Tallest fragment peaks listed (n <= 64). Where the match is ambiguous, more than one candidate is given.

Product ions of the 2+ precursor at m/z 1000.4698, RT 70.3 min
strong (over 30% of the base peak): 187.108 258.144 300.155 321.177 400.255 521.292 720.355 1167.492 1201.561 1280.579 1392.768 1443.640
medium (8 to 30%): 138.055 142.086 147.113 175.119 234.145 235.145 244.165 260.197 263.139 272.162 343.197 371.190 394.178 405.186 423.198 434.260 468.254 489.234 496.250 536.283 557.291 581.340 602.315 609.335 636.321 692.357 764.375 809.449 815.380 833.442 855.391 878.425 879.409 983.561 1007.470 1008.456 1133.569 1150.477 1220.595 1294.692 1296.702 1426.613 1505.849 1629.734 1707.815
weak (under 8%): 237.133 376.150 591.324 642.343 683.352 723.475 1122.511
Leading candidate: ADLAK(+58.01)YIC(+57.02)ENQDSISSK
Certainty: likely
Measured neutral mass: 1998.925 Da
Labelled peaks: y1 at 147.113 | y2 at 234.145 | internal-AK(+58.01) at 258.144 | a3 at 272.162 | b3 at 300.155 | y3 at 321.177 | a4 at 343.197 | b4 at 371.190 | y4 at 434.260 | y5 at 521.292 | b5 at 557.291 | y6 at 636.321 | a6 at 692.357 | b6 at 720.355 | y7 at 764.375 | y13^2 at 815.380 | b7 at 833.442 | y8 at 878.425 | y9 at 1007.470 | b9 at 1122.511 | y10-NH3 at 1150.477 | y10 at 1167.492 | y11 at 1280.579 | y12-NH3 at 1426.613 | y12 at 1443.640 | y13 at 1629.734

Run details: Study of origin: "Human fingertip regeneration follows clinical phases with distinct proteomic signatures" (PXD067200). Taxon: Homo sapiens. Sample conditions: material: wound fluid; clinical group: fingertip amputation wound; treatment: silicone finger cap. Digestion enzyme: trypsin. Instrument: Q Exactive HF.